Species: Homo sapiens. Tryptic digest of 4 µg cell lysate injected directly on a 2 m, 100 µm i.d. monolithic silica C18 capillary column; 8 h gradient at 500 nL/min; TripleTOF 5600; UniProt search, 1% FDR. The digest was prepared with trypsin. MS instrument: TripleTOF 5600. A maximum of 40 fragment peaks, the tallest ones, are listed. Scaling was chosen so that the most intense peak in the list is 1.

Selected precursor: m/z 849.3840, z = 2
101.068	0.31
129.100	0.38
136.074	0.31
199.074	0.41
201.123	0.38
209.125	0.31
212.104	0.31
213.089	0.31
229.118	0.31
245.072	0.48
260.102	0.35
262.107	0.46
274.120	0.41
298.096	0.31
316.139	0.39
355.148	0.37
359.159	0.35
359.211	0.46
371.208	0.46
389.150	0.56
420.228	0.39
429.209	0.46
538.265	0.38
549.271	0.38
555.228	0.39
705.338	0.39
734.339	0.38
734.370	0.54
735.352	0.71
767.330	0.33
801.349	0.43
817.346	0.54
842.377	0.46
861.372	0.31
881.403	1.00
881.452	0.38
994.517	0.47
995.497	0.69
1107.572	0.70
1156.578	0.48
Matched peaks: 420.228 (y3); 549.271 (y4); 734.339 (y6); 817.346 (b7); 881.403 (y7); 994.517 (y8); 1107.572 (y9)
First choice: DADEC[Carbamidomethyl]LLFGQEIC[Carbamidomethyl]K
Match confidence: probable
Formula: C71H112N18O26S2
Precursor mass error: +5.8 ppm
Cleavages seen: 6 of 13
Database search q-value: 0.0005
Organism: Homo sapiens